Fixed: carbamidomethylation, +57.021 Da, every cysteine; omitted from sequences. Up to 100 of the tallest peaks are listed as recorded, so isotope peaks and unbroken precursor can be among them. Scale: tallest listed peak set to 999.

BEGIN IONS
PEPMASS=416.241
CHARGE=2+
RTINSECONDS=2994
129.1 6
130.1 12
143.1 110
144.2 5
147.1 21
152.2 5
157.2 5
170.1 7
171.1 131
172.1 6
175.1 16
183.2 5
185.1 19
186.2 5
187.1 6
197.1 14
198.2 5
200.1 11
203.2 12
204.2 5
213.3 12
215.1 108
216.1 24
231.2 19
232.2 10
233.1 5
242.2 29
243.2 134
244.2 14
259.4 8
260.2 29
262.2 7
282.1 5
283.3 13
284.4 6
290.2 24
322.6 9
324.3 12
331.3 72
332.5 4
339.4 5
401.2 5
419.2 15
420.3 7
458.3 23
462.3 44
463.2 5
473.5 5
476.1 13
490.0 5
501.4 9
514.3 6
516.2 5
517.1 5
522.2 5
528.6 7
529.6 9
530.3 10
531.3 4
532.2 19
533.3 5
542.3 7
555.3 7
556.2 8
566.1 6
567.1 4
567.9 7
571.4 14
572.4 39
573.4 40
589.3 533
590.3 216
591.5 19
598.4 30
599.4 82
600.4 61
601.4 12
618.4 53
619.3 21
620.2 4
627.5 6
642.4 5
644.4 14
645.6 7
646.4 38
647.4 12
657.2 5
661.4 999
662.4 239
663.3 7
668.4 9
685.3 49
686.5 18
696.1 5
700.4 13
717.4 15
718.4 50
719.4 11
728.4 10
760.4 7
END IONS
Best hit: AVAQMALK, very high
Elemental formula: C36H66N10O10S | Share of listed intensity explained: 53% | Cleavages seen: 5 of 7 | Source protein: ATP-dependent Clp protease ATP-binding subunit ClpX (clpX, Q6MH12) | Position in protein: 356-363 | Organism: Bdellovibrio bacteriovorus
Annotated peaks: a2 (143.1) | y1 (147.1) | b2 (171.1) | y2-NH3 (243.2) | y2 (260.2) | y4 (462.3) | y4+i (463.2) | y5-NH3 (573.4) | y5 (590.3) | y5+i (591.5) | y6 (661.4) | y6+i (662.4) | b7 (685.3) | b7+i (686.5)

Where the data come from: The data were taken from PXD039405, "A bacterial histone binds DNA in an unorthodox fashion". Sample details: organism: Bdellovibrio bacteriovorus; material: cells; extract: sucrose gradient top fraction (soluble cytosolic proteins); method: LTQ Orbitrap Velos, CID, 120 min stepped gradient. Peptides were generated by digestion with trypsin. Dissociation method: CID. Fragment m/z values are accurate only to about 0.5.